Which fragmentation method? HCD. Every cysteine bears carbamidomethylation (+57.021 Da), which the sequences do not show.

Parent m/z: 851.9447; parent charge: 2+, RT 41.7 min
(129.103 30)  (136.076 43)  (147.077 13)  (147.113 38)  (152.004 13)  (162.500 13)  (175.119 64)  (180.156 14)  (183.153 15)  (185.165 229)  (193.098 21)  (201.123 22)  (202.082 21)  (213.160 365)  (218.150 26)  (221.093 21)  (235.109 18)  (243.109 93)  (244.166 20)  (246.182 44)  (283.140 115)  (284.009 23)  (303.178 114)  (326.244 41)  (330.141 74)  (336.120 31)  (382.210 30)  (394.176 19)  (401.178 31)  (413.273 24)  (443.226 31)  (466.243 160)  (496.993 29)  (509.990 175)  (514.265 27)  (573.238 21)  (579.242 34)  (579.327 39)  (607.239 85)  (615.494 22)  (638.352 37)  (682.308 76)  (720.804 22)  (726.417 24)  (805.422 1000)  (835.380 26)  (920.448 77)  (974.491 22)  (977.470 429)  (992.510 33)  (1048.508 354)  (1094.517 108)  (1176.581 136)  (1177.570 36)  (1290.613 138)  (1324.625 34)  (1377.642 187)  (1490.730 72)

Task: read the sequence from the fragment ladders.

Neutral mass 1701.875 Da (precursor m/z 851.9447, 2+).

The y ladder begins at 19.018 (water plus a proton) and is read from the C-terminus:
y1 175.119: +156.101 = R
y2 303.178: +128.059 = Q
y3 466.243: +163.065 = Y
y4 579.327: +113.084 = L/I
y6 805.422: +226.095 = a gap consistent with E + P
y7 920.448: +115.026 = D
y8 977.470: +57.022 = G
y9 1048.508: +71.038 = A
y11 1290.613: +242.105 = a gap consistent with N + Q
y12 1377.642: +87.029 = S
y13 1490.730: +113.088 = L/I
Intact peptide (MH+) less the final y ion: 212.15 = a gap consistent with L/I + V

b series, N-terminal residue first, counted from a proton (1.007):
b2 213.160: +212.153 = a gap consistent with L/I + V
b3 326.244: +113.084 = L/I
b4 413.273: +87.029 = S
b(n) 726.417: +313.144 = an unresolved gap

So far the sequence reads [212.153 Da]LS[242.105 Da]AGD[226.095 Da]LYQR, with masses in place of the unread parts. Leu and Ile weigh the same, so both are written L.

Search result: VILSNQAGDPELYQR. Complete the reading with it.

VI weighs 212.152, for the gap of 212.153.
NQ weighs 242.102, for the gap of 242.105.
PE weighs 226.095, for the gap of 226.095.
The peptide's calculated mass is 1701.869 Da.

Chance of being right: 0.99
Fragment matches: {"immonium Y": 136.076, "y1": 175.119, "a2": 185.165, "internal-LS": 201.123, "internal-SN": 202.082, "b2": 213.160, "internal-NQ": 243.109, "y2": 303.178, "b3": 326.244, "internal-SNQ": 330.141, "internal-SNQA": 401.178, "b4": 413.273, "internal-LSNQ": 443.226, "y3": 466.243, "y4": 579.327, "b6-NH3": 638.352, "b7": 726.417, "y6": 805.422, "y7": 920.448, "y8": 977.470, "y9": 1048.508, "y11": 1290.613, "y12": 1377.642, "y13": 1490.730}